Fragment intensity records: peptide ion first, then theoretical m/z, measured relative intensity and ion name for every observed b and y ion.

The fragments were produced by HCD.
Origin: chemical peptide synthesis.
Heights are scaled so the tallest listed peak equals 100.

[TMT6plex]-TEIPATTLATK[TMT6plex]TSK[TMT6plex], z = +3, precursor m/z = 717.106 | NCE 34
    m/z 331.218: 13 "b1"
    m/z 376.276: 16 "y1"
    m/z 460.260: 67 "b2"
    m/z 511.834: 13 "y5²⁺"
    m/z 547.353: 17 "y6²⁺"
    m/z 564.355: 21 "y3"
    m/z 573.345: 59 "b3"
    m/z 603.895: 6 "y7²⁺"
    m/z 654.419: 6 "y8²⁺"
    m/z 704.942: 8 "y9²⁺"
    m/z 740.461: 3 "y10²⁺"
    m/z 741.434: 8 "b5"
    m/z 788.987: 100 "y11²⁺"
    m/z 793.482: 14 "b11²⁺"
    m/z 842.482: 4 "b6"
    m/z 844.006: 7 "b12²⁺"
    m/z 845.529: 16 "y12²⁺"
    m/z 887.522: 5 "b13²⁺"
    m/z 910.051: 7 "y13²⁺"
    m/z 921.613: 8 "y4"
    m/z 943.530: 5 "b7"
    m/z 1022.661: 10 "y5"
    m/z 1056.614: 2 "b8"
    m/z 1093.698: 7 "y6"
    m/z 1127.651: 3 "b9"
    m/z 1206.782: 3 "y7"
    m/z 1576.967: 3 "y11"

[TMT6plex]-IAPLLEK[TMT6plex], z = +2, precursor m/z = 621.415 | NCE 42
    m/z 343.254: 100 "b1"
    m/z 376.276: 65 "y1"
    m/z 414.291: 77 "b2"
    m/z 505.318: 36 "y2"
    m/z 511.344: 6 "b3"
    m/z 618.402: 35 "y3"
    m/z 624.428: 19 "b4"
    m/z 731.486: 13 "y4"
    m/z 737.512: 10 "b5"
    m/z 828.539: 60 "y5"
    m/z 866.555: 7 "b6"
    m/z 899.576: 33 "y6"

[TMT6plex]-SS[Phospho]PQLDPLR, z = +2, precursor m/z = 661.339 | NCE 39
    m/z 175.119: 30 "y1"
    m/z 288.203: 2 "y2"
    m/z 317.202: 9 "b1"
    m/z 385.256: 100 "y3"
    m/z 484.201: 3 "b2"
    m/z 500.283: 1 "y4"
    m/z 613.367: 1 "y5"
    m/z 709.312: 2 "b4"
    m/z 838.478: 11 "y7"
    m/z 937.423: 3 "b6"

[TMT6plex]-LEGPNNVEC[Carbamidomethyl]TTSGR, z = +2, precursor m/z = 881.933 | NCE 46
    m/z 175.119: 56 "y1"
    m/z 232.140: 21 "y2"
    m/z 319.172: 23 "y3"
    m/z 343.254: 100 "b1"
    m/z 420.220: 14 "y4"
    m/z 472.297: 99 "b2"
    m/z 521.268: 14 "y5"
    m/z 529.318: 69 "b3"
    m/z 626.371: 3 "b4"
    m/z 681.298: 31 "y6"
    m/z 740.414: 42 "b5"
    m/z 854.457: 50 "b6"
    m/z 953.525: 6 "b7"
    m/z 1023.452: 4 "y9"
    m/z 1082.568: 4 "b8"
    m/z 1137.495: 2 "y10"
    m/z 1234.548: 2 "y11"
    m/z 1291.570: 7 "y12"
    m/z 1420.612: 2 "y13"
    m/z 1588.747: 1 "b13"

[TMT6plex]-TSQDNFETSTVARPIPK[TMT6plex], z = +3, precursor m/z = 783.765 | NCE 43
    m/z 237.168: 1 "y2²⁺"
    m/z 331.218: 17 "b1"
    m/z 376.276: 12 "y1"
    m/z 418.250: 10 "b2"
    m/z 455.805: 1 "y6²⁺"
    m/z 473.328: 100 "y2"
    m/z 505.340: 2 "y7²⁺"
    m/z 546.308: 9 "b3"
    m/z 555.863: 1 "y8²⁺"
    m/z 586.413: 2 "y3"
    m/z 599.379: 1 "y9²⁺"
    m/z 649.903: 7 "y10²⁺"
    m/z 661.335: 29 "b4"
    m/z 683.465: 18 "y4"
    m/z 714.425: 1 "y11²⁺"
    m/z 775.378: 24 "b5"
    m/z 787.959: 3 "y12²⁺"
    m/z 833.915: 3 "b13²⁺"
    m/z 839.566: 1 "y5"
    m/z 844.980: 6 "y13²⁺"
    m/z 902.494: 2 "y14²⁺"
    m/z 910.604: 3 "y6"
    m/z 922.447: 11 "b6"
    m/z 938.984: 1 "b15²⁺"
    m/z 966.523: 1 "y15²⁺"
    m/z 1009.672: 2 "y7"
    m/z 1010.039: 3 "y16²⁺"
    m/z 1051.489: 8 "b7"
    m/z 1110.720: 2 "y8"
    m/z 1152.537: 3 "b8"
    m/z 1197.752: 3 "y9"
    m/z 1239.569: 1 "b9"
    m/z 1298.799: 5 "y10"
    m/z 1427.842: 2 "y11"
    m/z 1510.722: 1 "b12"
    m/z 1574.910: 1 "y12"

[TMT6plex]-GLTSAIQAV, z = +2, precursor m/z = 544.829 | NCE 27
    m/z 118.086: 7 "y1"
    m/z 189.123: 24 "y2"
    m/z 317.182: 10 "y3"
    m/z 400.276: 1 "b2"
    m/z 501.323: 3 "b3"
    m/z 588.355: 8 "b4"
    m/z 659.393: 100 "b5"
    m/z 772.477: 58 "b6"
    m/z 900.535: 28 "b7"
    m/z 971.572: 4 "b8"

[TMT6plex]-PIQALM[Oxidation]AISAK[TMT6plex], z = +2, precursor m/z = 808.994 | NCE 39
    m/z 327.223: 11 "b1"
    m/z 376.276: 88 "y1"
    m/z 440.307: 75 "b2"
    m/z 447.313: 38 "y2"
    m/z 534.345: 92 "y3"
    m/z 568.366: 100 "b3"
    m/z 639.403: 91 "b4"
    m/z 647.429: 30 "y4"
    m/z 718.466: 39 "y5"
    m/z 752.487: 57 "b5"
    m/z 865.501: 8 "y6"
    m/z 899.522: 11 "b6"
    m/z 970.559: 11 "b7"
    m/z 1049.623: 5 "y8"
    m/z 1083.643: 6 "b8"
    m/z 1177.681: 6 "y9"

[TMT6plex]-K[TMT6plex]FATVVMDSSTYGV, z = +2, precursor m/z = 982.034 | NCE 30
    m/z 175.108: 3 "y2"
    m/z 338.171: 12 "y3"
    m/z 439.219: 3 "y4"
    m/z 587.428: 8 "b1"
    m/z 618.383: 26 "b7²⁺"
    m/z 675.896: 100 "b8²⁺"
    m/z 719.412: 49 "b9²⁺"
    m/z 734.497: 4 "b2"
    m/z 762.928: 37 "b10²⁺"
    m/z 805.534: 4 "b3"
    m/z 813.452: 38 "b11²⁺"
    m/z 894.984: 12 "b12²⁺"
    m/z 906.581: 7 "b4"
    m/z 923.495: 21 "b13²⁺"
    m/z 1005.650: 16 "b5"
    m/z 1104.718: 18 "b6"
    m/z 1235.759: 7 "b7"
    m/z 1350.786: 9 "b8"
    m/z 1437.818: 5 "b9"
    m/z 1524.850: 4 "b10"
    m/z 1625.897: 3 "b11"

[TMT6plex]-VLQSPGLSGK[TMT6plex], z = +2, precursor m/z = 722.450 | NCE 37
    m/z 329.239: 98 "b1"
    m/z 376.276: 15 "y1"
    m/z 394.247: 5 "y6²⁺"
    m/z 433.297: 27 "y2"
    m/z 437.763: 2 "y7²⁺"
    m/z 442.323: 61 "b2"
    m/z 520.329: 37 "y3"
    m/z 558.335: 2 "y9²⁺"
    m/z 570.381: 69 "b3"
    m/z 633.413: 9 "y4"
    m/z 657.413: 49 "b4"
    m/z 690.435: 16 "y5"
    m/z 787.488: 100 "y6"
    m/z 811.488: 6 "b6"
    m/z 874.520: 41 "y7"
    m/z 924.572: 7 "b7"
    m/z 1002.578: 15 "y8"
    m/z 1011.604: 5 "b8"
    m/z 1068.625: 2 "b9"
    m/z 1115.662: 24 "y9"

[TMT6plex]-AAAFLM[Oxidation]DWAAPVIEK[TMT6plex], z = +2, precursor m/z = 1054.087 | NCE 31
    m/z 301.207: 17 "b1"
    m/z 372.244: 27 "b2"
    m/z 376.276: 33 "y1"
    m/z 443.282: 36 "b3"
    m/z 505.318: 27 "y2"
    m/z 590.350: 44 "b4"
    m/z 618.402: 25 "y3"
    m/z 703.434: 42 "b5"
    m/z 717.471: 2 "y4"
    m/z 814.524: 100 "y5"
    m/z 850.469: 12 "b6"
    m/z 885.561: 47 "y6"
    m/z 956.598: 34 "y7"
    m/z 965.496: 31 "b7"
    m/z 1142.677: 39 "y8"
    m/z 1151.576: 12 "b8"
    m/z 1222.613: 22 "b9"
    m/z 1257.704: 14 "y9"
    m/z 1293.650: 24 "b10"
    m/z 1404.740: 7 "y10"
    m/z 1489.771: 3 "b12"
    m/z 1517.823: 4 "y11"

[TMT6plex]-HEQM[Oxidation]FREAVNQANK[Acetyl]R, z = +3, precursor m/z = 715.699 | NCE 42
    m/z 175.119: 100 "y1"
    m/z 312.669: 41 "b3²⁺"
    m/z 345.224: 20 "y2"
    m/z 367.229: 70 "b1"
    m/z 386.186: 16 "b4²⁺"
    m/z 459.267: 15 "y3"
    m/z 496.272: 77 "b2"
    m/z 530.305: 28 "y4"
    m/z 624.330: 48 "b3"
    m/z 658.363: 21 "y5"
    m/z 687.345: 23 "b9²⁺"
    m/z 687.865: 28 "y11²⁺"
    m/z 744.367: 9 "b10²⁺"
    m/z 771.366: 9 "b4"
    m/z 772.406: 71 "y6"
    m/z 871.474: 33 "y7"
    m/z 942.512: 46 "y8"
    m/z 1071.554: 25 "y9"
    m/z 1274.615: 9 "b8"